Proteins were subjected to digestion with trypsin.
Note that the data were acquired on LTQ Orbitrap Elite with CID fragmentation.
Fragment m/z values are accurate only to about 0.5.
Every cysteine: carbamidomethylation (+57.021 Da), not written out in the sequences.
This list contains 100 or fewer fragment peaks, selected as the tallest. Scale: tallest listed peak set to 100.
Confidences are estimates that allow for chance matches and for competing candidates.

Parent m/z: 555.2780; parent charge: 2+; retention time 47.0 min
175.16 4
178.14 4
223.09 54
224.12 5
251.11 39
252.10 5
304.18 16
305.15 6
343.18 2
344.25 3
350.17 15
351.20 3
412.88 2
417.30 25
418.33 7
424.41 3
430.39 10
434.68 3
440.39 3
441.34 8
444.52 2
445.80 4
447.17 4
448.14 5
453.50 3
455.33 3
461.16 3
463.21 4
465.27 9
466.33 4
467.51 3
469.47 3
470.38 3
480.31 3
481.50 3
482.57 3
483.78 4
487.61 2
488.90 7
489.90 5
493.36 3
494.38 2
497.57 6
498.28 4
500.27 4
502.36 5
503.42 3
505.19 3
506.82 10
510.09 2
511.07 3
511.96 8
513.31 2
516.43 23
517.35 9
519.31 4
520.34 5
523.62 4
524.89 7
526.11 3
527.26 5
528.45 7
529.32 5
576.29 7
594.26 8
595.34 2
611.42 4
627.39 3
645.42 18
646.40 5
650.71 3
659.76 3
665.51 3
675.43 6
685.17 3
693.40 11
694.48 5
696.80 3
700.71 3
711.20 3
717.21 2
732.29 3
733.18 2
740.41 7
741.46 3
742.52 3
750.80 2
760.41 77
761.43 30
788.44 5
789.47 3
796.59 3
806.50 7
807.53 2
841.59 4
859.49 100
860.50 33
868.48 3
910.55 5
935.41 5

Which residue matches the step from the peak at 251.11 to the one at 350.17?
gap=99.06; residue=valine (V); residue mass=99.07

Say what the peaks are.
175.16 y1+; 304.18 y2+; 417.30 y3+; 516.43 y4+; 645.42 y5+; 760.41 y6+; 859.49 y7+; 430.39 y7++; 511.96 y8++; 251.11 b2+; 350.17 b3+; 465.27 b4+; 594.26 b5+; 693.40 b6+; 806.50 b7+; 935.41 b8+; 627.39 y5-H2O+; 576.29 b5-H2O+; 675.43 b6-H2O+; 788.44 b7-H2O+; 223.09 a2+; 351.20 b3+ iso1; 418.33 y3+ iso1; 517.35 y4+ iso1; 595.34 b5+ iso1; 646.40 y5+ iso1; 694.48 b6+ iso1; 761.43 y6+ iso1; 789.47 b7-H2O+ iso1; 807.53 b7+ iso1; 860.50 y7+ iso1

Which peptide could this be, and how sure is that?
SYVDEVLER
P(correct): 0.99
Alternatives: none found

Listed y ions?
y1, y2, y3, y4, y5, y6, y7 and y8.

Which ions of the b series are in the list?
b2, b3, b4, b5, b6, b7 and b8.

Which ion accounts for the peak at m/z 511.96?
m/z: 511.96 | Ion: y8++ | Description: the last 8 residues (YVDEVLER), charge 2+

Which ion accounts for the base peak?
That peak, m/z 859.49, is y7+: the last 7 residues (VDEVLER), charge 1+.